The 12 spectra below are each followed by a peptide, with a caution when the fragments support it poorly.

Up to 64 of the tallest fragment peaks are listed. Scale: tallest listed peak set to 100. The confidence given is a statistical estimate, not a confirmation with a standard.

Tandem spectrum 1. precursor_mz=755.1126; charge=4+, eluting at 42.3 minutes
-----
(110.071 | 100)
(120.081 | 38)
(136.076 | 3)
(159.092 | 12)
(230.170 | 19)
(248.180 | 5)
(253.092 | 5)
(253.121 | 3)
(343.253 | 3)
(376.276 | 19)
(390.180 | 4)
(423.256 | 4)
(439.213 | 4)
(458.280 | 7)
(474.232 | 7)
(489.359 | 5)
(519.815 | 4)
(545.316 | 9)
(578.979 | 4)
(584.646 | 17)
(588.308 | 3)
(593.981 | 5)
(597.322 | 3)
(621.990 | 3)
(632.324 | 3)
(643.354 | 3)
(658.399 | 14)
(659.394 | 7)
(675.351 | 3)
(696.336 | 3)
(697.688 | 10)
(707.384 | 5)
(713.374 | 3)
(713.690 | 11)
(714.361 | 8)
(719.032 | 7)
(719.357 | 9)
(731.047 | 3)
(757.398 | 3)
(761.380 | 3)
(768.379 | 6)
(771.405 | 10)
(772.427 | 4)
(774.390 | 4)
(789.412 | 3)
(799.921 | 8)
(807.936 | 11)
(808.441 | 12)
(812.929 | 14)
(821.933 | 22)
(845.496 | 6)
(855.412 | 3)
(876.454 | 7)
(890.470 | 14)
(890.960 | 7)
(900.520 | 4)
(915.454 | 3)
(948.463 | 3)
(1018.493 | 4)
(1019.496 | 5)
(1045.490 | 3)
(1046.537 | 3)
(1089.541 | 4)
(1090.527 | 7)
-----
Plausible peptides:
1) (+229.16)-IDSLLENDRQQTHMLDVM(+15.99)QDHFS: 60%
2) (+229.16)-IDSLLENDRQQTHM(+15.99)LDVMQDHFS: 40%
Too few site-determining ions to place the modification firmly.
Fragment annotation (top candidate): 253.121 = y2; 390.180 = y3; 343.253 = b1; 458.280 = b2; 545.316 = b3; 658.399 = b4; 900.520 = b6; 643.354 = b9++; 707.384 = b10++; 771.405 = b11++; 821.933 = b12++; 890.470 = b13++; 593.981 = b13+++; 675.351 = b15+++; 713.690 = b16+++; 812.929 = b12-H2O++; 253.092 = DH internal; 110.071 = Imm-H; 120.081 = Imm-F; 230.170 = cleaved tag

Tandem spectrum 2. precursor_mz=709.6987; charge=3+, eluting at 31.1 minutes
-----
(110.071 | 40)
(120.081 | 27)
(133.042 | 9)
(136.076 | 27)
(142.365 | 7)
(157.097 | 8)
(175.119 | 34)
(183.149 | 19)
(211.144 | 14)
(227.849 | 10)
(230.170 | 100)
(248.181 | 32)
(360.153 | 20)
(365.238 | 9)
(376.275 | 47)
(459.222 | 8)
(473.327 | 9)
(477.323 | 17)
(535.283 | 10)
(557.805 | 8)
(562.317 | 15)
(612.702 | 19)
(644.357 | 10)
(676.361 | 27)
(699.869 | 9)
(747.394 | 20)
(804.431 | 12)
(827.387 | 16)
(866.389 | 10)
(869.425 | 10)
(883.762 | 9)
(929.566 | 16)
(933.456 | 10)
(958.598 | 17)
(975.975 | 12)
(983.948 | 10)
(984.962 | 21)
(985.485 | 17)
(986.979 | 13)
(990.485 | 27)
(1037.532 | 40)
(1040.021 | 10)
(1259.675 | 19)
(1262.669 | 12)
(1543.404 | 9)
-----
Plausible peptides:
1) (+229.16)-AFNNAGEGVPLYESATTR with an M+1 precursor: 99%
Mods: a TMT 6/10/11-plex tag on the N-terminus
Bond coverage: 10 of 17
Fragment annotation: 175.119 = y1; 535.283 = y5; 827.387 = y7; 1037.532 = y9; 562.317 = b3; 676.361 = b4; 747.394 = b5; 804.431 = b6; 933.456 = b7; 990.485 = b8; 120.081 = Imm-F; 136.076 = Imm-Y; 230.170 = cleaved tag

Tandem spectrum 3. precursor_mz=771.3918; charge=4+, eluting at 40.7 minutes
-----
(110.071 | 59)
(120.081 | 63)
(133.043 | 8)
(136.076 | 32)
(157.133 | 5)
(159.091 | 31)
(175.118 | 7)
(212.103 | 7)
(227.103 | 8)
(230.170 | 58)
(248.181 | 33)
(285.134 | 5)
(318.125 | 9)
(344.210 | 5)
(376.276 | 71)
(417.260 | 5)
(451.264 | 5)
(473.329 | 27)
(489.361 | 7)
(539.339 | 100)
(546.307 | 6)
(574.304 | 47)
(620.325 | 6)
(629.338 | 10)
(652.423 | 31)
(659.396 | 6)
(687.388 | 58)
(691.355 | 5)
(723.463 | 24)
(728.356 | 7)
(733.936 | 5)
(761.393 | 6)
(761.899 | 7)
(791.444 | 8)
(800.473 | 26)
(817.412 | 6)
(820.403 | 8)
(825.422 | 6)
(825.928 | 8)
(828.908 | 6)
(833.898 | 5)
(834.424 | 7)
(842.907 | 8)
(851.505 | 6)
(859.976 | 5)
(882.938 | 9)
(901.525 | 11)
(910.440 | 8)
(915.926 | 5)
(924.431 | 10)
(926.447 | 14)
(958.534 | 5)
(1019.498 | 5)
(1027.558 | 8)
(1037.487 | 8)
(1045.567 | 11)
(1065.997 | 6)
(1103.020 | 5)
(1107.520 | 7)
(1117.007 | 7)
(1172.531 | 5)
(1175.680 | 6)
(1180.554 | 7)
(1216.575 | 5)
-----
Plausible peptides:
1) (+229.16)-NTEILTGSWSDQTYPEGTQAIYK(+229.16) plus a sodium ion in place of a proton (+21.982 Da), site not determined: 90%
Fragment annotation: 376.276 = y1; 539.339 = y2; 652.423 = y3; 723.463 = y4; 629.338 = y9++; 761.393 = y11++; 825.422 = y12++; 882.938 = y13++; 926.447 = y14++; 1019.498 = y15++; 344.210 = b1; 574.304 = b3; 687.388 = b4; 800.473 = b5; 901.525 = b6; 958.534 = b7; 1045.567 = b8; 620.325 = y9-H2O++; 1027.558 = b8-H2O; 417.260 = a2; 546.307 = a3; 659.396 = a4; 136.076 = Imm-Y; 159.091 = Imm-W; 230.170 = cleaved tag; 761.899 = y11++ isotope; 825.928 = y12++ isotope

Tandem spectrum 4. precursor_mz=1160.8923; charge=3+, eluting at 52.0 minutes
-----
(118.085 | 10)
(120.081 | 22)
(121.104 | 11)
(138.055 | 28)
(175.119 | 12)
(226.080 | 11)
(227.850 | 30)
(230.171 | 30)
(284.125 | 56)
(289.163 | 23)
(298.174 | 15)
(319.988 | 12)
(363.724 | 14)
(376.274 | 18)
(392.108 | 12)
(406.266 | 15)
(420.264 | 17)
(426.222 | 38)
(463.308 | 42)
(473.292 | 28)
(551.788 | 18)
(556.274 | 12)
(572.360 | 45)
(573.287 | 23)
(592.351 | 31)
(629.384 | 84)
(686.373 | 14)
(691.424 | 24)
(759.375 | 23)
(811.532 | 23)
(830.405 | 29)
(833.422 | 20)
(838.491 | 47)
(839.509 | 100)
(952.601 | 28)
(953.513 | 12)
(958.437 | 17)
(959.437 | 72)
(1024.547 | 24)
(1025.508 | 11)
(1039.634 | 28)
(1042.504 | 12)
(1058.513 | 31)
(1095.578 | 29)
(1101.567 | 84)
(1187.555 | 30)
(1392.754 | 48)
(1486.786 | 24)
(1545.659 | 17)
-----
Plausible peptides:
1) (+229.16)-GVSVGPILSSSASDIFC(+57.02)DNEN(+0.98)GPNFLFHNR: 85%
Mods: a TMT 6/10/11-plex tag on the N-terminus, carbamidomethylation on C17 and deamidation on N21
Bond coverage: 13 of 29
Fragment annotation: 175.119 = y1; 289.163 = y2; 426.222 = y3; 573.287 = y4; 686.373 = y5; 1101.567 = y9; 473.292 = b3; 572.360 = b4; 629.384 = b5; 839.509 = b7; 952.601 = b8; 1039.634 = b9; 1486.786 = b14; 120.081 = Imm-F; 230.171 = cleaved tag

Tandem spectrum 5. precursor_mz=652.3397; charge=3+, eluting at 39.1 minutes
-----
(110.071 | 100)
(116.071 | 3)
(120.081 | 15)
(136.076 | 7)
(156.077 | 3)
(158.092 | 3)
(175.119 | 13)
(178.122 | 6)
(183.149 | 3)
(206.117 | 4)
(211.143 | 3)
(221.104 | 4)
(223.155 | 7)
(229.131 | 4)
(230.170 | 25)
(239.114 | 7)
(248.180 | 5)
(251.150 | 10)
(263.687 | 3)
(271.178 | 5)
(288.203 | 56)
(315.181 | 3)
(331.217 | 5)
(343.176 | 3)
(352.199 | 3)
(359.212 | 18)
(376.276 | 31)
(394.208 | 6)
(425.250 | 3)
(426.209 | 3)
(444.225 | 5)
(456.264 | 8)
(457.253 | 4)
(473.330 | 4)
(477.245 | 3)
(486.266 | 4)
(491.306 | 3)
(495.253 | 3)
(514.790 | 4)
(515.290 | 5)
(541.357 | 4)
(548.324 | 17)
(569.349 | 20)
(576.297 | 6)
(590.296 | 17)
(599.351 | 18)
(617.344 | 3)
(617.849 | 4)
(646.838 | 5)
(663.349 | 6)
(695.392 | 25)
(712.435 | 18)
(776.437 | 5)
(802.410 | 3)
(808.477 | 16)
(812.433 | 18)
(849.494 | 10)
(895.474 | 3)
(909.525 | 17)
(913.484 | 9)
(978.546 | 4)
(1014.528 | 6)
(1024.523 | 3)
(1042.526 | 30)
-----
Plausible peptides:
1) (+229.16)-EPLQDTEHLIM(+15.99)DLR: 99%
Mods: a TMT 6/10/11-plex tag on the N-terminus and oxidation on M11
Bond coverage: 10 of 13
Fragment annotation: 175.119 = y1; 288.203 = y2; 663.349 = y5; 776.437 = y6; 457.253 = y7++; 359.212 = b1; 456.264 = b2; 569.349 = b3; 812.433 = b5; 913.484 = b6; 1042.526 = b7; 590.296 = b8++; 646.838 = b9++; 158.092 = y1-NH3; 271.178 = y2-NH3; 486.266 = y4-CH4SO; 599.351 = y5-CH4SO; 712.435 = y6-CH4SO; 849.494 = y7-CH4SO; 425.250 = y7-CH4SO++; 895.474 = b6-H2O; 1024.523 = b7-H2O; 331.217 = a1; 541.357 = a3; 1014.528 = a7; 183.149 = PL-CO internal; 211.143 = PL internal; 223.155 = HL-CO internal; 251.150 = HL internal; 110.071 = Imm-H; 230.170 = cleaved tag

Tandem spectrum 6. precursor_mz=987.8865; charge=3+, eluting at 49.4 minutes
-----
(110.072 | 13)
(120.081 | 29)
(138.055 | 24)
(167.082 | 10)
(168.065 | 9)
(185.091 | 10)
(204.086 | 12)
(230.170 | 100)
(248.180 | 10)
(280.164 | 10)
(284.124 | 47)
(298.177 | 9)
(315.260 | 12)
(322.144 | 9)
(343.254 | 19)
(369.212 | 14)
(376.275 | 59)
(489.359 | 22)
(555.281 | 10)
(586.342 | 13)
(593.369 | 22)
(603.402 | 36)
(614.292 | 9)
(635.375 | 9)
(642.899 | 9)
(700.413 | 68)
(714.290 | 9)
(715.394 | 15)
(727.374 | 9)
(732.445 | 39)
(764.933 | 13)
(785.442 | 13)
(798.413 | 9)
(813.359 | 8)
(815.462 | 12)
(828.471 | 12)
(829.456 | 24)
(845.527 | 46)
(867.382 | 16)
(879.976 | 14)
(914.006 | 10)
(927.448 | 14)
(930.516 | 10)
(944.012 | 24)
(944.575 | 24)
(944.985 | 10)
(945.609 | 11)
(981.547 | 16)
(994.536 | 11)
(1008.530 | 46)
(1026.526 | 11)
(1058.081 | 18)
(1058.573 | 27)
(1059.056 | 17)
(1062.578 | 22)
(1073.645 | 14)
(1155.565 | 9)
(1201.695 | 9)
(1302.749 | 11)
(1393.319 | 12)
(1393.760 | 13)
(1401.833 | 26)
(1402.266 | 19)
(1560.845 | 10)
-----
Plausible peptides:
1) (+229.16)-LNEELK(+229.16)VDEETQEVLENLK(+229.16) with an M+2 precursor: 99%
Mods: a TMT 6/10/11-plex tag on the N-terminus, a TMT 6/10/11-plex tag on K6 and a TMT 6/10/11-plex tag on K19
Bond coverage: 17 of 18
Fragment annotation: 376.275 = y1; 489.359 = y2; 603.402 = y3; 732.445 = y4; 845.527 = y5; 1073.645 = y7; 1201.695 = y8; 1302.749 = y9; 1560.845 = y11; 343.254 = b1; 586.342 = b3; 715.394 = b4; 828.471 = b5; 593.369 = b6++; 642.899 = b7++; 700.413 = b8++; 764.933 = b9++; 829.456 = b10++; 879.976 = b11++; 944.012 = b12++; 1008.530 = b13++; 1058.081 = b14++; 315.260 = a1; 981.547 = precursor-NH3+++; 230.170 = cleaved tag

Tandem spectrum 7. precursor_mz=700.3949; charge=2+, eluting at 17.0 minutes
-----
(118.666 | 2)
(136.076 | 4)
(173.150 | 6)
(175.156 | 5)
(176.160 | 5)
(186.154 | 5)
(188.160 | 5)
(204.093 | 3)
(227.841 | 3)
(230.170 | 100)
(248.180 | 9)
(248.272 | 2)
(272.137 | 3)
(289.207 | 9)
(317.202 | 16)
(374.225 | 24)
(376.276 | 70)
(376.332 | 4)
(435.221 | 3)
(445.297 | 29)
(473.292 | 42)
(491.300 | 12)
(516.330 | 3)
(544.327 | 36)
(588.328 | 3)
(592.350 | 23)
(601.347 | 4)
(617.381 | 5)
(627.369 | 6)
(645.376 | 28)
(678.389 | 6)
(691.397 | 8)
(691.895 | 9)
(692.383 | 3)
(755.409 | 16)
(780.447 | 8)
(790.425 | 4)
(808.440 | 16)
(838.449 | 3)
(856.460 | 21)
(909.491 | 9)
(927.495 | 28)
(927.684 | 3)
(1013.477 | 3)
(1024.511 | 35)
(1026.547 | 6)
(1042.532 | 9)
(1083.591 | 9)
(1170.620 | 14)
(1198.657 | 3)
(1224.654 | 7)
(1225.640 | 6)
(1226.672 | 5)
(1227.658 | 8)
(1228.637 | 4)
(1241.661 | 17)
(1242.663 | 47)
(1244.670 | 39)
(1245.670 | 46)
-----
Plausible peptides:
1) (+229.16)-SGVATYTDK(+229.16): 99%
Mods: a TMT 6/10/11-plex tag on the N-terminus and a TMT 6/10/11-plex tag on K9
Bond coverage: 8 of 8
Fragment annotation: 376.276 = y1; 491.300 = y2; 592.350 = y3; 755.409 = y4; 856.460 = y5; 927.495 = y6; 1083.591 = y8; 317.202 = b1; 374.225 = b2; 473.292 = b3; 544.327 = b4; 645.376 = b5; 808.440 = b6; 909.491 = b7; 1024.511 = b8; 838.449 = y5-H2O; 627.369 = b5-H2O; 790.425 = b6-H2O; 289.207 = a1; 445.297 = a3; 516.330 = a4; 617.381 = a5; 780.447 = a6; 691.397 = precursor-H2O++; 435.221 = VATY internal; 136.076 = Imm-Y; 230.170 = cleaved tag; 691.895 = precursor-H2O++ isotope

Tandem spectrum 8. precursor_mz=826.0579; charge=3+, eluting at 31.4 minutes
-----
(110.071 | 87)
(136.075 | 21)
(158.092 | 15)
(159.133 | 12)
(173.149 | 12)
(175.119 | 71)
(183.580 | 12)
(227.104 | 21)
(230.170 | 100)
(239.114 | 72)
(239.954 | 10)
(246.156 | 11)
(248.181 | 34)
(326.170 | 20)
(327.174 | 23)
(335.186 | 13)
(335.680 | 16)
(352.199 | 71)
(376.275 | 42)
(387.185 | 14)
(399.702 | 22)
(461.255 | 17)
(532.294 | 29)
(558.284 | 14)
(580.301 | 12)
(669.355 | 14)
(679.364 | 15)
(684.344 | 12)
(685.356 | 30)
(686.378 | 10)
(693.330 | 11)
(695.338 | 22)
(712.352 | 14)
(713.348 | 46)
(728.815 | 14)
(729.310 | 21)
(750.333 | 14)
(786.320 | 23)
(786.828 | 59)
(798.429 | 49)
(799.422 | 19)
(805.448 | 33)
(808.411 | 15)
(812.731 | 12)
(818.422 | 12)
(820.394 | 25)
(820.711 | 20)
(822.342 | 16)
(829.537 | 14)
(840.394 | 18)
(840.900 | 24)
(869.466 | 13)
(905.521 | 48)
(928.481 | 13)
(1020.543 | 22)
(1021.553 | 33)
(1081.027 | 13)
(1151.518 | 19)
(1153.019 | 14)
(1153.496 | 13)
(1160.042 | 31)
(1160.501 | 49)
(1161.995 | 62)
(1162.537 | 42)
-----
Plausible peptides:
1) (+229.16)-SGSAHEYSSSPDDAIFQSLAR plus a sodium ion in place of a proton (+21.982 Da), site not determined: 40%
Fragment annotation: 175.119 = y1; 246.156 = y2; 905.521 = y8; 1020.543 = y9; 461.255 = b3; 532.294 = b4; 669.355 = b5; 399.702 = b6++; 728.815 = b12++; 786.320 = b13++; 1151.518 = b20++; 158.092 = y1-NH3; 352.199 = y6-H2O++; 326.170 = b5-H2O++; 820.394 = precursor-NH3+++; 110.071 = Imm-H; 136.075 = Imm-Y; 230.170 = cleaved tag; 729.310 = b12++ isotope

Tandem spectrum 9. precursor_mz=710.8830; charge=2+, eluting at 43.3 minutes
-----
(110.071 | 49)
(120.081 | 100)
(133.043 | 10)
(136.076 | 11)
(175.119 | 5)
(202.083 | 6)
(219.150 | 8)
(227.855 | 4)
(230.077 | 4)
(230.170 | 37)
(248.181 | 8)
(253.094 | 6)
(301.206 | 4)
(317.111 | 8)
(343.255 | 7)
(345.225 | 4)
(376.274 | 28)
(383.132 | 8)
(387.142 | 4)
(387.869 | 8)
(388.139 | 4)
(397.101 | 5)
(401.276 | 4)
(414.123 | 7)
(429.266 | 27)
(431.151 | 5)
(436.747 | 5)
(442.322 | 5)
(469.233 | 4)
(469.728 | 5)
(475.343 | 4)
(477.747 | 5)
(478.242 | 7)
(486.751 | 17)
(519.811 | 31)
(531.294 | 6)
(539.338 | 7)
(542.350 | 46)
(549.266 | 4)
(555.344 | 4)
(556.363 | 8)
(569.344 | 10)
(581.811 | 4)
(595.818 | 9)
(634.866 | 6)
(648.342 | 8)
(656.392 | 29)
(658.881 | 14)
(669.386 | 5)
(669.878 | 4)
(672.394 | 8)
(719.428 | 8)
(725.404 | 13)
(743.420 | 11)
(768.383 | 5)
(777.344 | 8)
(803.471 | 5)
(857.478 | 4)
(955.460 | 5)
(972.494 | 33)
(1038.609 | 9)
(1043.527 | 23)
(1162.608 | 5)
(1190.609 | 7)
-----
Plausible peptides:
1) (+229.16)-AGALNSNDAFVL: 99%
Mods: a TMT 6/10/11-plex tag on the N-terminus
Bond coverage: 9 of 11
Fragment annotation: 301.206 = b1; 429.266 = b3; 542.350 = b4; 656.392 = b5; 743.420 = b6; 857.478 = b7; 972.494 = b8; 1043.527 = b9; 1190.609 = b10; 725.404 = b6-H2O; 955.460 = b8-NH3; 401.276 = a3; 1162.608 = a10; 202.083 = NS internal; 230.077 = ND internal; 317.111 = SND internal; 431.151 = NSND internal; 120.081 = Imm-F; 230.170 = cleaved tag

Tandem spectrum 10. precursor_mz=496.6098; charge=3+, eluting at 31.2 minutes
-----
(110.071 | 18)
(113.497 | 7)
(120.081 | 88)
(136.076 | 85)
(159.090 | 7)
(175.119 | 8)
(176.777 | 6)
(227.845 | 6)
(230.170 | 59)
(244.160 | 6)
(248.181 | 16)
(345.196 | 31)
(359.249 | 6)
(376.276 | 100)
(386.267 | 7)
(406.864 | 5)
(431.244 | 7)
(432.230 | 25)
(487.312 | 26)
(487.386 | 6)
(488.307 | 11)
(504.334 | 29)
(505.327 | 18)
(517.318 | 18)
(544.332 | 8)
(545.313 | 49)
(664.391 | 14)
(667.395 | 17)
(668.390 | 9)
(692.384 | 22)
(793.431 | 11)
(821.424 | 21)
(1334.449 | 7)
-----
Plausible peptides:
1) (+229.16)-N(+0.98)SLFEYQK(+229.16): 99%
Mods: a TMT 6/10/11-plex tag on the N-terminus, deamidation on N1 and a TMT 6/10/11-plex tag on K8
Bond coverage: 7 of 7
Fragment annotation: 376.276 = y1; 504.334 = y2; 667.395 = y3; 345.196 = b1; 432.230 = b2; 545.313 = b3; 692.384 = b4; 821.424 = b5; 359.249 = y1-NH3; 487.312 = y2-NH3; 244.160 = y2-NH3++; 517.318 = a3; 664.391 = a4; 793.431 = a5; 120.081 = Imm-F; 136.076 = Imm-Y; 230.170 = cleaved tag

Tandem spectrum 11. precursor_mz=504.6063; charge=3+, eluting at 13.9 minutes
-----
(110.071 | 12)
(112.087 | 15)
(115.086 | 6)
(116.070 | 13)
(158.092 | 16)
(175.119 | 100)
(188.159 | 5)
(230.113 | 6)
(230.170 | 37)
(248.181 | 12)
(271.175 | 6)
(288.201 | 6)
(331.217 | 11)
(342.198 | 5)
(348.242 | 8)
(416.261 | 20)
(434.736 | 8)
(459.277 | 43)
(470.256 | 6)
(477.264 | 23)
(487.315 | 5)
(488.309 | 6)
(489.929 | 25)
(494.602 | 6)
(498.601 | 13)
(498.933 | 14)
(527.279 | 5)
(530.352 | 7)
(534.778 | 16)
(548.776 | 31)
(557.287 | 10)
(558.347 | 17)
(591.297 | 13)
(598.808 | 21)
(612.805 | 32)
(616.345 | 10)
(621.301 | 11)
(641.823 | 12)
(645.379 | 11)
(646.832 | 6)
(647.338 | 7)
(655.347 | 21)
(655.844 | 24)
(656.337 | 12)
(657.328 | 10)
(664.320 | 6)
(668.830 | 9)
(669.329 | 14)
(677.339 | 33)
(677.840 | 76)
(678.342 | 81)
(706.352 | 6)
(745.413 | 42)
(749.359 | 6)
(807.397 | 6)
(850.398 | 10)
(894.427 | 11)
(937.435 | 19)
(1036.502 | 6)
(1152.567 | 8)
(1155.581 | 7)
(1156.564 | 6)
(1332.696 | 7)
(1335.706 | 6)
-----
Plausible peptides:
1) (+229.16)-TQVSTQAEQLR with a sodium ion in place of a proton (+21.982 Da); the site is not settled: 90%
Fragment annotation: 175.119 = y1; 288.201 = y2; 416.261 = y3; 591.297 = y10++; 331.217 = b1; 459.277 = b2; 558.347 = b3; 645.379 = b4; 158.092 = y1-NH3; 271.175 = y2-NH3; 621.301 = y5-NH3; 749.359 = y6-NH3; 850.398 = y7-NH3; 937.435 = y8-NH3; 1036.502 = y9-NH3; 530.352 = a3; 498.601 = precursor-H2O+++; 498.933 = precursor-NH3+++; 112.087 = Imm-R-NH3; 230.170 = cleaved tag

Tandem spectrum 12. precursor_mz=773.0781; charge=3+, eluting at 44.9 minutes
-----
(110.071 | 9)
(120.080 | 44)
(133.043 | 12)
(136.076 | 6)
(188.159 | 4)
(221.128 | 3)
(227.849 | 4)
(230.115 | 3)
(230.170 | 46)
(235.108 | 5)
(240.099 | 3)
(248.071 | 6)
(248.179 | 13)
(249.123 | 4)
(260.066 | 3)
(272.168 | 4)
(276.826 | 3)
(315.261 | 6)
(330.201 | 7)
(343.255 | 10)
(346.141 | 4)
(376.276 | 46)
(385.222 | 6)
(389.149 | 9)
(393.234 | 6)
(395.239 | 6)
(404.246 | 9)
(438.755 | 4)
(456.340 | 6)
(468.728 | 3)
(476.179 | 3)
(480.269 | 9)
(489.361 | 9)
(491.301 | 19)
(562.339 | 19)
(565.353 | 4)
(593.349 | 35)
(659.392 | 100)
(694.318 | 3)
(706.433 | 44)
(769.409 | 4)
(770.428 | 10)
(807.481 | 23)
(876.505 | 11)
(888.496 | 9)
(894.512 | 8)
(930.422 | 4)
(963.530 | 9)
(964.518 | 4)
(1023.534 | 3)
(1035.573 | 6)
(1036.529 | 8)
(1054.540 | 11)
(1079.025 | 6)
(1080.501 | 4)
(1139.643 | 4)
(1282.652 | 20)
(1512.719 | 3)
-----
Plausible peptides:
1) (+229.16)-YSIITSC(+57.02)LDFTQPADK(+229.16): 99%
Mods: a TMT 6/10/11-plex tag on the N-terminus, carbamidomethylation on C7 and a TMT 6/10/11-plex tag on K16
Bond coverage: 13 of 15
Fragment annotation: 376.276 = y1; 491.301 = y2; 562.339 = y3; 659.392 = y4; 330.201 = y4++; 888.496 = y6; 1035.573 = y7; 393.234 = b1; 480.269 = b2; 593.349 = b3; 706.433 = b4; 807.481 = b5; 894.512 = b6; 1054.540 = b7; 1282.652 = b9; 770.428 = y5-NH3; 385.222 = y5-H2O++; 876.505 = b6-H2O; 1036.529 = b7-H2O; 565.353 = a3; 221.128 = FT-CO internal; 230.115 = TQ internal; 248.071 = SC(+57.02) internal; 249.123 = FT internal; 389.149 = C(+57.02)LD internal; 476.179 = SC(+57.02)LD internal; 120.080 = Imm-F; 133.043 = Imm-C(cam); 136.076 = Imm-Y; 230.170 = cleaved tag

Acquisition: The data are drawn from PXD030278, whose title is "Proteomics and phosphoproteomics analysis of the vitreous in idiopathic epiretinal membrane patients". The sample comes from Homo sapiens. For digestion, trypsin was used. Note that the data were acquired on Orbitrap Exploris 480 with HCD fragmentation.